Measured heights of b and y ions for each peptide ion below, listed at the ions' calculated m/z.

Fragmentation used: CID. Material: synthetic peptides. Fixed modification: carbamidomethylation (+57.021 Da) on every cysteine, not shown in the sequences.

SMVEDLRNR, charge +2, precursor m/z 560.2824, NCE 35
* 175.119	7 <y1>
* 219.080	25 <b2>
* 279.677	100 <y4++>
* 289.162	13 <y2>
* 318.148	10 <b3>
* 337.191	29 <y5++>
* 401.712	6 <y6++>
* 445.263	5 <y3>
* 447.191	5 <b4>
* 451.246	21 <y7++>
* 516.766	10 <y8++>
* 673.374	7 <y5>
* 675.302	1 <b6>
* 802.417	6 <y6>
* 831.403	10 <b7>
* 901.485	3 <y7>
* 945.446	16 <b8>

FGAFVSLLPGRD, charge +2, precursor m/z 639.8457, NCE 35
* 205.097	2 <b2>
* 276.134	6 <b3>
* 347.167	3 <y3>
* 423.203	7 <b4>
* 444.220	100 <y4>
* 522.271	21 <b5>
* 557.304	47 <y5>
* 573.327	6 <b11++>
* 609.303	5 <b6>
* 670.388	17 <y6>
* 722.387	15 <b7>
* 757.420	64 <y7>
* 835.471	40 <b8>
* 856.489	19 <y8>
* 932.524	2 <b9>
* 1003.557	5 <y9>

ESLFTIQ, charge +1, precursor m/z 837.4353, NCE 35
* 260.160	2 <y2>
* 330.166	3 <b3>
* 361.208	9 <y3>
* 477.234	5 <b4>
* 508.277	26 <y4>
* 578.282	19 <b5>
* 621.361	9 <y5>
* 691.366	100 <b6>

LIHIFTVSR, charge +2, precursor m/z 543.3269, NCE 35
* 262.151	1 <y2>
* 361.219	2 <y3>
* 364.234	22 <b3>
* 430.243	100 <y7++>
* 462.267	7 <y4>
* 477.318	11 <b4>
* 486.785	6 <y8++>
* 609.336	43 <y5>
* 624.387	4 <b5>
* 722.420	33 <y6>
* 725.434	2 <b6>
* 859.478	13 <y7>

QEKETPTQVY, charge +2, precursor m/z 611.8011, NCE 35
* 182.081	3 <y1>
* 258.108	1 <b2>
* 281.150	13 <y2>
* 308.650	2 <b5++>
* 386.203	1 <b3>
* 409.208	4 <y3>
* 471.730	22 <b8++>
* 510.256	1 <y4>
* 515.246	1 <b4>
* 521.264	100 <b9++>
* 616.294	2 <b5>
* 708.356	4 <y6>
* 814.394	2 <b7>
* 942.453	15 <b8>
* 965.494	4 <y8>
* 1041.521	2 <b9>

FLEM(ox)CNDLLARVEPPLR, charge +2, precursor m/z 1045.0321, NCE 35
* 482.309	100 <y4>
* 537.238	2 <b4>
* 582.367	37 <y10++>
* 611.351	4 <y5>
* 697.268	4 <b5>
* 710.420	4 <y6>
* 776.917	3 <y13++>
* 850.435	19 <y14++>
* 866.521	1 <y7>
* 901.434	1 <b15++>
* 914.956	1 <y15++>
* 926.338	12 <b7>
* 937.558	2 <y8>
* 971.498	2 <y16++>
* 1163.726	27 <y10>
* 1379.645	2 <b11>
* 1478.713	1 <b12>
* 1607.756	48 <b13>
* 1914.945	2 <b16>

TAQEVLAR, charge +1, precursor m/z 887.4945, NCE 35
* 301.151	8 <b3>
* 359.240	7 <y3>
* 430.193	32 <b4>
* 458.309	100 <y4>
* 529.262	45 <b5>
* 587.351	15 <y5>
* 642.346	18 <b6>
* 713.383	6 <b7>
* 715.410	5 <y6>
* 786.447	10 <y7>